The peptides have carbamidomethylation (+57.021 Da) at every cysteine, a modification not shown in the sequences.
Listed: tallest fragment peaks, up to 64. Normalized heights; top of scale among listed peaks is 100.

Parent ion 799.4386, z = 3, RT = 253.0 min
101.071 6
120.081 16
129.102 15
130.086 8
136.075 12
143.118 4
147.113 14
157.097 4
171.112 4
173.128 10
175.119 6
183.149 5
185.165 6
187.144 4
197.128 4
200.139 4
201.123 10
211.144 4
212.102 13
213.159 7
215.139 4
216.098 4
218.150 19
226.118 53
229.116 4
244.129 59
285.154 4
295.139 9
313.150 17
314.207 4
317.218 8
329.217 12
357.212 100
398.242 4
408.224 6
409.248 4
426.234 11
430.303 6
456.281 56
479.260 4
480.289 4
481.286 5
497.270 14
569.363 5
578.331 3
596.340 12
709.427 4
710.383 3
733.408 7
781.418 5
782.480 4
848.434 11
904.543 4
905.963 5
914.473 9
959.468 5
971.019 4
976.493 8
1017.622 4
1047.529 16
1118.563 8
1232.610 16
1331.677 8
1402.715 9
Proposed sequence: [Carbamyl]-SLLVIPNTLAVNAAQDSTDLVAK
Match probability: 0.99
Modifications: carbamylation on the N-terminus | Bond coverage: 16 of 22 | From protein: T-complex protein 1 subunit alpha (TCP1, P17987) | Observed mass: 2395.294 Da | Residues the ladder does not order: S1-L2, P6-L9, S17-D19
Matched peaks:
- 101.071: immonium Q
- 129.102: y1-H2O
- 130.086: y1-NH3
- 143.118: AV-CO internal
- 147.113: y1
- 171.112: AV internal
- 183.149: IP-CO internal
- 185.165: LV-CO internal
- 187.144: TL-CO internal
- 197.128: TL-H2O internal
- 200.139: y2-H2O
- 201.123: y2-NH3
- 211.144: IP internal
- 212.102: PN internal
- 213.159: LV internal
- 215.139: TL internal
- 216.098: NT internal
- 218.150: y2
- 226.118: b2-H2O
- 229.116: DL internal
- 244.129: b2
- 285.154: AVN internal
- 295.139: PNT-H2O internal
- 313.150: PNT internal
- 317.218: y3
- 329.217: a3
- 357.212: b3
- 398.242: LAVN internal
- 426.234: IPNT internal
- 430.303: y4
- 456.281: b4
- 497.270: PNTLA internal
- 569.363: b5
- 596.340: PNTLAV internal
- 733.408: y7
- 848.434: y8
- 905.963: y18-NH3(2+)
- 914.473: y18(2+)
- 959.468: y9-NH3
- 971.019: y19(2+)
- 976.493: y9
- 1047.529: y10
- 1118.563: y11
- 1232.610: y12
- 1331.677: y13
- 1402.715: y14

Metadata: Biological source: Homo sapiens. The sample: material: cell line; strain: TYKNUCP. Enzyme used for proteolysis: trypsin. Fragmented using HCD.